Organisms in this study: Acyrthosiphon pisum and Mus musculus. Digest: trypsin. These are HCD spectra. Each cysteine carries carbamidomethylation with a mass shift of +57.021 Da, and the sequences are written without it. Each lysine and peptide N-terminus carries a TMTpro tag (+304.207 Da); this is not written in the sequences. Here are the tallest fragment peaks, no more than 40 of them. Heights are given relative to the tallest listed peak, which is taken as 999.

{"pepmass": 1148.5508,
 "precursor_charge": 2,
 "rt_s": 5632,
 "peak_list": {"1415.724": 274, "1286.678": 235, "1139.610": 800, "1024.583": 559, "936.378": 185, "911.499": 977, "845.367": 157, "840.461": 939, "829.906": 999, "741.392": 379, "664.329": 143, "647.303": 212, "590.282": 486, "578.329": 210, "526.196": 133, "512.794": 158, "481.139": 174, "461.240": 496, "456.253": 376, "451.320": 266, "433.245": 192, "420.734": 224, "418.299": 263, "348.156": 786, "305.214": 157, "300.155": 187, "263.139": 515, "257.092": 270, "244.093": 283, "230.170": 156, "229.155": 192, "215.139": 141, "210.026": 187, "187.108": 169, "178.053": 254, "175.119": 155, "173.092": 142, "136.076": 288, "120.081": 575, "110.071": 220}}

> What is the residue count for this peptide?
18 residues long.

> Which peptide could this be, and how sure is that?
LCYVALDFENEMATAASS
Confidence in the match: 99%

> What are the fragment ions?
120.081: imm F
136.076: imm Y
173.092: AT internal
244.093: EN internal
263.139: YV internal
300.155: ALD internal
305.214: cleaved tag
418.299: b(1)
578.329: b(2)
741.392: b(3)
840.461: b(4)
911.499: b(5)
1024.583: b(6)
1139.610: b(7)
1286.678: b(8)
1415.724: b(9)